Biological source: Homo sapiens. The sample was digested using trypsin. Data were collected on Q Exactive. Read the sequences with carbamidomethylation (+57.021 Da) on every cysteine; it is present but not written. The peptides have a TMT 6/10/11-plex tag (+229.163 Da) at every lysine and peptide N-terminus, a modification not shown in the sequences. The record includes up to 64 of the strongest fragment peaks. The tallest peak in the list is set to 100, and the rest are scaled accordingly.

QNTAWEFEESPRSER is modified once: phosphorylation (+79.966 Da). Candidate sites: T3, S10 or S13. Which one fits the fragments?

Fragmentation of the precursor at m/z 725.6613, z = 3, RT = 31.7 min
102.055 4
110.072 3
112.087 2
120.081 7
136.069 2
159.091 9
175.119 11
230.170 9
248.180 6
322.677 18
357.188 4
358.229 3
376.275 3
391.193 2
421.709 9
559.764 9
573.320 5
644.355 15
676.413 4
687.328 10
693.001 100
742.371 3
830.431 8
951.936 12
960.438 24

Modification site S10, peptide QNTAWEFEES(ph)PRSER. Ion evidence (y5^2+ at 322.677 and y3 at 391.193) fits S10, not S13. For b3 at 573.320 and b5 at 830.431, S10 gives a match and placement on T3 gives none.

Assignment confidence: 98%
Peak identities: 693.001 is precursor-H3PO4^3+, 322.677 is y5^2+, 644.355 is b4, 951.936 is b14-H3PO4^2+, 175.119 is y1, 421.709 is y7-H3PO4^2+, 559.764 is y9-H3PO4^2+, 159.091 is immonium W, 230.170 is intact tag, 830.431 is b5, 120.081 is immonium F, 573.320 is b3, 357.188 is y6-H3PO4^2+, 102.055 is immonium E, 358.229 is b1, 391.193 is y3, 112.087 is immonium R-NH3